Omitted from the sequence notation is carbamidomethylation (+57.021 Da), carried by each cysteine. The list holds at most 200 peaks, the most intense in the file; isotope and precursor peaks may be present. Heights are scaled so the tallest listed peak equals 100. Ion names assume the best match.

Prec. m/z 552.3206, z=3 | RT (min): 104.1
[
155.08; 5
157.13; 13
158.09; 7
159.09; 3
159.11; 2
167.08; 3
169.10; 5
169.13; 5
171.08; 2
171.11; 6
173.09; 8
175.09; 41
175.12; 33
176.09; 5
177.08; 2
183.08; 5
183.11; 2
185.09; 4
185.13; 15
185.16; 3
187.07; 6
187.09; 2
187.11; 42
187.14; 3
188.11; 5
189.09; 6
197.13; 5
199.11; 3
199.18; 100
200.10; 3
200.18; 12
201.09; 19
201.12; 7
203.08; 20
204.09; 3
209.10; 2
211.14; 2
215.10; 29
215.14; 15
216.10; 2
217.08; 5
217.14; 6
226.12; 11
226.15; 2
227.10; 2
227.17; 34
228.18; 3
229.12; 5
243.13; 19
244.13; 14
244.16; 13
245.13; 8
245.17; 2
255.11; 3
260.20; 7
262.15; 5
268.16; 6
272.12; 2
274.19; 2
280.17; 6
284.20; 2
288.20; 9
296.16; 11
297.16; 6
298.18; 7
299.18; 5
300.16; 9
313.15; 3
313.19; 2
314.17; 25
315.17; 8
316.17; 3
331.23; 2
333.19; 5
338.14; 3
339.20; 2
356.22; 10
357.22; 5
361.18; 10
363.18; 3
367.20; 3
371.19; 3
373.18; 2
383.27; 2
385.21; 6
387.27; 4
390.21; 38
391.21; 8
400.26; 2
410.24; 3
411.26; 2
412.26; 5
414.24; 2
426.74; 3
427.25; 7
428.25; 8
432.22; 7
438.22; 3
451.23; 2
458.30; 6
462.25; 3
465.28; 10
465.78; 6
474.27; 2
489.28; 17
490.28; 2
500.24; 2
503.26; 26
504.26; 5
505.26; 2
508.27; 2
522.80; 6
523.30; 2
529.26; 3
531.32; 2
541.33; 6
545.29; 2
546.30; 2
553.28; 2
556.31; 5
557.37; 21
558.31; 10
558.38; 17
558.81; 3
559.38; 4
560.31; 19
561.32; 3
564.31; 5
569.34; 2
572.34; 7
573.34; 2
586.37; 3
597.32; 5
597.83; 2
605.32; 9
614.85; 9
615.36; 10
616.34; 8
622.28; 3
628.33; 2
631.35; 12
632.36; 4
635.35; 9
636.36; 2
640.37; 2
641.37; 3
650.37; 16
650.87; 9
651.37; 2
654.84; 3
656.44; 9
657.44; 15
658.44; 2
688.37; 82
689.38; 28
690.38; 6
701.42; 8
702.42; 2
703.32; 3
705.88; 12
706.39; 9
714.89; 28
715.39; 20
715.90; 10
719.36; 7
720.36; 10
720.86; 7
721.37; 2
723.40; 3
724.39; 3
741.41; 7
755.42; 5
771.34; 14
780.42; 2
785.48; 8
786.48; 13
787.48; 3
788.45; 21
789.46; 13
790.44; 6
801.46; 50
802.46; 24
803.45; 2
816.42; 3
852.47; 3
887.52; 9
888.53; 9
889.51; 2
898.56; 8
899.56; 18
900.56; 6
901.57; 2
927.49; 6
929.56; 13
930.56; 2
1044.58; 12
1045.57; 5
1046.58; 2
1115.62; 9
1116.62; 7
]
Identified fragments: int AL-CO at 157.13, y1-NH3 at 158.09, int LG at 171.11, int EA-CO at 173.09, y1 at 175.12, int EA-H2O at 183.08, int AL at 185.13, int AD at 187.07, a2 at 199.18, int GAA at 200.10, a2 iso1 at 200.18, int EA at 201.09, int IE-CO at 215.14, int GAS at 216.10, b2 at 227.17, b2 iso1 at 228.18, int IE at 243.13, int DK at 244.13, y2-NH3 at 245.13, y2 at 262.15, int IEA-H2O at 296.16, int LAD at 300.16, int LGAA at 313.19, int IEA at 314.17, y3 at 333.19, b3 at 356.22, int DKL at 357.22, int ALAD at 371.19, y4-NH3 at 373.18, int EALA at 385.21, y4 at 390.21, y4 iso1 at 391.21, int DKLG at 414.24, b4 at 427.25, int LADK at 428.25, y10^2 at 465.28, y10^2 iso1 at 465.78, y5 at 489.28, y5 iso1 at 490.28, y11^2 at 522.80, y11^2 iso1 at 523.30, y12^2 at 558.31, y12^2 iso1 at 558.81, y6 at 560.31, y6 iso1 at 561.32, y13^2 at 614.85, y13^2 iso1 at 615.36, y7 at 631.35, y7 iso1 at 632.36, y14-H2O^2 at 641.37, y14^2 at 650.37, y14^2 iso1 at 650.87, y14^2 iso2 at 651.37, y8 at 688.37, y8 iso1 at 689.38, y8 iso2 at 690.38, y15-H2O^2 at 705.88, y15-H2O^2 iso1 at 706.39, y15^2 at 714.89, y15^2 iso1 at 715.39, y15^2 iso2 at 715.90, y9 at 801.46, y9 iso1 at 802.46, y10 at 929.56, y10 iso1 at 930.56, y11 at 1044.58, y12 at 1115.62, y12 iso1 at 1116.62
Candidates:
1) LIEALADKLGAAVGASR, probability 99%
Modified residues: none
Error: -0.8 ppm
Matched intensity: 54%
Bond coverage: 15 of 16
Source protein: Electron transfer flavoprotein subunit alpha (etfA, Q5LVI2)
Order not fixed by the main ion series: none
Probable second peptide in the scan: AMLEVPSLIK (2+, m/z 550.82): b2 at 203.08, y2 at 260.20, b3 at 316.17, y5 at 557.37, y6 at 656.44, y7 at 785.48, y8 at 898.56

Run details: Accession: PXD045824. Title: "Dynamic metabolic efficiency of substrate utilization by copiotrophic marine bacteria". Species in the dataset: Alteromonas macleodii and Ruegeria pomeroyi DSS-3. Sample conditions: strain: DSS-3; material: cells; medium: acetate. Protease for the digest: trypsin. Instrument used: Orbitrap Fusion.